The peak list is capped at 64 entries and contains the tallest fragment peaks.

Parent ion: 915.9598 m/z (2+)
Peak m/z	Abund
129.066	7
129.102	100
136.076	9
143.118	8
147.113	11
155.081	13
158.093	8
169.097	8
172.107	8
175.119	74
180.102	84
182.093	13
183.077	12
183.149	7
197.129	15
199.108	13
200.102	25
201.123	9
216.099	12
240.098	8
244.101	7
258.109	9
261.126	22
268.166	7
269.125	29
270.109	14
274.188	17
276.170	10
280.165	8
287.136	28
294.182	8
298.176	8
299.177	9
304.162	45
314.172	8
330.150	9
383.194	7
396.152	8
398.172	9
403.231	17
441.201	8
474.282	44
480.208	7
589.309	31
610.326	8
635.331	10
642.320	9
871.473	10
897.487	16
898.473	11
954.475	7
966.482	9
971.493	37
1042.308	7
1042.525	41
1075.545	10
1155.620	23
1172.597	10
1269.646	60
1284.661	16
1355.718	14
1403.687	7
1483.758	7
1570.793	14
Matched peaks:
y1+ 175.119
y3+ 474.282
y9+ 1042.525
y8+ 971.493
y4+ 589.309
internal-SQA-H2O 269.125
internal-SQA 287.136
y10+ 1155.620
b2+ 261.126
y11+ 1284.661
b2-CH4SO+ 197.129
y14+ 1570.793
b3-H2O+ 330.150
internal-PLDD 441.201
internal-AEL 314.172
y1-NH3+ 158.093
internal-GPLD 383.194
internal-GPL 268.166
y8-NH3+ 954.475
y13+ 1483.758
Interpretation: LM(ox)SQAELAGPLDDWLR
ID confidence: near certain
Close rivals: n/a
PTMs: oxidation on M2
Formula: C80H127N21O26S
Precursor mass error: +3.7 ppm
Explained intensity: 38%
Cleavages seen: 9 of 15
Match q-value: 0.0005
Protein's organism: Chlamydomonas reinhardtii
Measured neutral mass: 1829.905 Da
Stretches of unproven order: L1-M2, Q4-A5, G9-D12, W14-L15

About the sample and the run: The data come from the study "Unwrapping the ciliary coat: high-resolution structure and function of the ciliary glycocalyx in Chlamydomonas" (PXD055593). The sample material stems from Chlamydomonas reinhardtii. Sample conditions: strain: M32; genotype: wild type; material: isolated cilia. Digestion protease: trypsin. The instrument in this experiment was Q Exactive HF; ions were fragmented by HCD.